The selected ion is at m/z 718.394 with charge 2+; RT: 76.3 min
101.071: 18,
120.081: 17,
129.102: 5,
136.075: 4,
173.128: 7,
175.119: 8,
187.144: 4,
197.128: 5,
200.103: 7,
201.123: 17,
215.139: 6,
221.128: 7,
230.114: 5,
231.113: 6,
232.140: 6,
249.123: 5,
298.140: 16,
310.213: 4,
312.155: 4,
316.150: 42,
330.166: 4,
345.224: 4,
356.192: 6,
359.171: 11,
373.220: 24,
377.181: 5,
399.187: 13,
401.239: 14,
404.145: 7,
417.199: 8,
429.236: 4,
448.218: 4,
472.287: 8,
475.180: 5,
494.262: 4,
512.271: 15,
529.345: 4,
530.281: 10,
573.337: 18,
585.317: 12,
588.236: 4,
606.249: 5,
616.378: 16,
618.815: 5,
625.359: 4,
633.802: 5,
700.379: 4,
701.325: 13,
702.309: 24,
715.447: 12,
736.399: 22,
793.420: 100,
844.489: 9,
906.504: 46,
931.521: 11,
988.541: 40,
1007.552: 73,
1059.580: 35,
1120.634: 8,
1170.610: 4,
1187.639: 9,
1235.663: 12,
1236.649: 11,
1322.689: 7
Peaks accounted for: 136.075 -> Imm-Y; 173.128 -> a2; 175.119 -> y1; 187.144 -> internal IT-CO; 197.128 -> internal VP; 201.123 -> b2; 215.139 -> internal IT; 298.140 -> b3-H2O; 312.155 -> internal DIT-H2O; 316.150 -> b3; 330.166 -> internal DIT; 356.192 -> y3-NH3; 373.220 -> y3; 401.239 -> a4; 417.199 -> internal SDIT; 429.236 -> b4; 472.287 -> y4; 512.271 -> b5-H2O; 530.281 -> b5; 573.337 -> y5; 625.359 -> b6-H2O; 736.399 -> y6; 793.420 -> y7; 906.504 -> y8; 1007.552 -> y9; 1120.634 -> y10; 1235.663 -> y11; 1322.689 -> y12
Likeliest peptide: LSDITLGYTVPTR
Conf.: confident, 99%
Chemical formula: C64H106N16O21; Intensity explained: 58%; Observed mass: 1434.773 Da

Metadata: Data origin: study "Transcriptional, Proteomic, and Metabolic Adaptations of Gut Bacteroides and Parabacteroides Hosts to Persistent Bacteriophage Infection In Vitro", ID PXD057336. Digestion enzyme: trypsin. Instrument: Orbitrap Exploris 480 (fragmentation by HCD).